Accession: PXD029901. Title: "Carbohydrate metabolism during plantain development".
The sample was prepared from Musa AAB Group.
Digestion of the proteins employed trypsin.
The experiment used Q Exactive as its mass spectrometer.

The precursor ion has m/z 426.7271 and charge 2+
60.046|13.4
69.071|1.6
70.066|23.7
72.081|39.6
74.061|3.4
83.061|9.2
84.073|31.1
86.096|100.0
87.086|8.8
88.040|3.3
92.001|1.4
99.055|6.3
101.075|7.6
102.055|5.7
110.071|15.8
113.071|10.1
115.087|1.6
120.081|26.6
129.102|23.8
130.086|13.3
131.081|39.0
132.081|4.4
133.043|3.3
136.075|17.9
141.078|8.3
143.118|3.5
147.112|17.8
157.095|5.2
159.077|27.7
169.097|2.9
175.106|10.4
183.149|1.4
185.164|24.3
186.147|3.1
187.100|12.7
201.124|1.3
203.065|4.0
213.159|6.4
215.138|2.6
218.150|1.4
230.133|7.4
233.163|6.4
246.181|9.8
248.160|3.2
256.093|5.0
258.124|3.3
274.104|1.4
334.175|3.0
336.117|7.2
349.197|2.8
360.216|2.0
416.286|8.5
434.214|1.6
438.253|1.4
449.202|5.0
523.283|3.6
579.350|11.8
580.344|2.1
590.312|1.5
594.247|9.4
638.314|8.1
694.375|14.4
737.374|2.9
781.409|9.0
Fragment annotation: 147.112 (y1), 246.181 (y2), 416.286 (y4), 579.350 (y5), 694.375 (y6), 781.409 (y7), 159.077 (b2), 274.104 (b3), 129.102 (y1-H2O), 130.086 (y1-NH3), 256.093 (b3-H2O), 131.081 (a2), 185.164 (internal LV-CO), 203.065 (internal SD), 213.159 (internal LV), 334.175 (internal YGL), 336.117 (internal DYG), 449.202 (internal DYGL), 72.081 (immonium V), 86.096 (immonium L/I), 88.040 (immonium D), 136.075 (immonium Y)
Potential peptides: {"ASDYGLVK": "50%", "ASDYGIVK": "50%"}
Leucine and isoleucine cannot be told apart here.
Observed mass: 851.440 Da